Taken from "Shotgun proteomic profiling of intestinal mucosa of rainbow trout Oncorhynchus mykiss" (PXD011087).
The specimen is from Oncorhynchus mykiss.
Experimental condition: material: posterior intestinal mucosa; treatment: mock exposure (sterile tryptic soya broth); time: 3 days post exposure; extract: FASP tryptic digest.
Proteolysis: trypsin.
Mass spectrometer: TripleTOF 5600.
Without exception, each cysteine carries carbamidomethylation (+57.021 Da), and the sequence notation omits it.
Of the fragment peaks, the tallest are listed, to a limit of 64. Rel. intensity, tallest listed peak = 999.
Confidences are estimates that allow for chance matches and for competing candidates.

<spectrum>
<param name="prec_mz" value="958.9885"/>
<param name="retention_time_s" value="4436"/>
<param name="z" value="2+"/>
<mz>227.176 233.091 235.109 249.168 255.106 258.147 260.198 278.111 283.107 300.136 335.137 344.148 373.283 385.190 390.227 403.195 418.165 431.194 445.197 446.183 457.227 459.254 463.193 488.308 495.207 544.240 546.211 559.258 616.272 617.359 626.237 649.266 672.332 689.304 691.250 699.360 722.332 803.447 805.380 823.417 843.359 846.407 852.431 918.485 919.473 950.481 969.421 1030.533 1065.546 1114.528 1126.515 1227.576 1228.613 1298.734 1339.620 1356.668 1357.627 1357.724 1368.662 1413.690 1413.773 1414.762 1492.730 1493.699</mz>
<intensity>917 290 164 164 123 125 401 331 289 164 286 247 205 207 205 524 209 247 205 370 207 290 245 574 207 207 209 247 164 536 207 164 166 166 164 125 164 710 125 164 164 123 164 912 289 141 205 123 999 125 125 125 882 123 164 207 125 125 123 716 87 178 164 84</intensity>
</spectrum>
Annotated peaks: 260.198 = y2 | 373.283 = y3 | 488.308 = y4 | 617.359 = y5 | 803.447 = y7 | 918.485 = y8 | 1065.546 = y9 | 1228.613 = y10 | 1356.668 = y11 | 1413.690 = y12 | 227.176 = b2 | 852.431 = b7 | 1114.528 = b9 | 1339.620 = y11-NH3 | 672.332 = b6-NH3 | 950.481 = p-NH3++ | 335.137 = internal-YNG | 344.148 = internal-VED | 463.193 = internal-YNGQ
Interpretation: LLYNGQYFDSVEDLLK
Confidence: tentative, 50%
Other contenders: LLYNGQYFDSVEDLIK - tentative, 50%
Measured neutral mass: 1915.962 Da